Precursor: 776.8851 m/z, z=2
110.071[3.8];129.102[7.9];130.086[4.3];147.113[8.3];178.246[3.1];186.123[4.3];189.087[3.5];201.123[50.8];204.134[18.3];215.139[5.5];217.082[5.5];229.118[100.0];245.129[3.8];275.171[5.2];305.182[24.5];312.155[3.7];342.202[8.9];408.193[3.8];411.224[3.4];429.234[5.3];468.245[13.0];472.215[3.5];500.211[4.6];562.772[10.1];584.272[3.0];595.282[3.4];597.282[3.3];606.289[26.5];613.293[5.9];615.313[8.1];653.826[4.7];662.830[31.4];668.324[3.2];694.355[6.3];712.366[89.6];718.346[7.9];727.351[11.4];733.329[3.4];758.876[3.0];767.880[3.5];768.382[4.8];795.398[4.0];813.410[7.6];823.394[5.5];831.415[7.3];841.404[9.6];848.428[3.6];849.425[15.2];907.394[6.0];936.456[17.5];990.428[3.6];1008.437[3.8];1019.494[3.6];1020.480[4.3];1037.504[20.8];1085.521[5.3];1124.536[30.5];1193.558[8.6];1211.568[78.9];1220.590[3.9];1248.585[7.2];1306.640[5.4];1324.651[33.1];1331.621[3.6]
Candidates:
1) VEISSTSHPFYTGK [confident]
Modified residues: none
Molecular formula: C70H105N17O23
Precursor error: -0.8 ppm
Bond coverage: 13 of 13
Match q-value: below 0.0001
Interpreted peaks: 110.071 = Imm-H; 129.102 = y1-H2O+; 130.086 = y1-NH3+; 147.113 = y1+; 186.123 = y2-H2O+; 189.087 = internal ST; 201.123 = a2+; 204.134 = y2+; 229.118 = b2+; 245.129 = internal PF; 305.182 = y3+; 342.202 = b3+; 408.193 = internal PFY; 411.224 = b4-H2O+; 429.234 = b4+; 468.245 = y4+; 562.772 = y10++; 597.282 = y11-H2O++; 606.289 = y11++; 615.313 = y5+; 653.826 = y12-H2O++; 662.830 = y12++; 694.355 = y6-H2O+; 712.366 = y6+; 718.346 = y13-H2O++; 727.351 = y13++; 767.880 = parent-H2O++; 768.382 = parent-H2O++ 13C; 813.410 = a8+; 823.394 = b8-H2O+; 831.415 = y7-H2O+; 841.404 = b8+; 849.425 = y7+; 936.456 = y8+; 1019.494 = y9-H2O+; 1020.480 = y9-NH3+; 1037.504 = y9+; 1085.521 = b10+; 1124.536 = y10+; 1193.558 = y11-H2O+; 1211.568 = y11+; 1220.590 = a11+; 1248.585 = b11+; 1306.640 = y12-H2O+; 1324.651 = y12+; 1331.621 = b12-H2O+

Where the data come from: Species: Prevotella intermedia ATCC 25611 = DSM 20706. Conditions of this sample: strain: ATCC 25611. The protease used was trypsin. The experiment used Orbitrap Fusion Lumos as its mass spectrometer.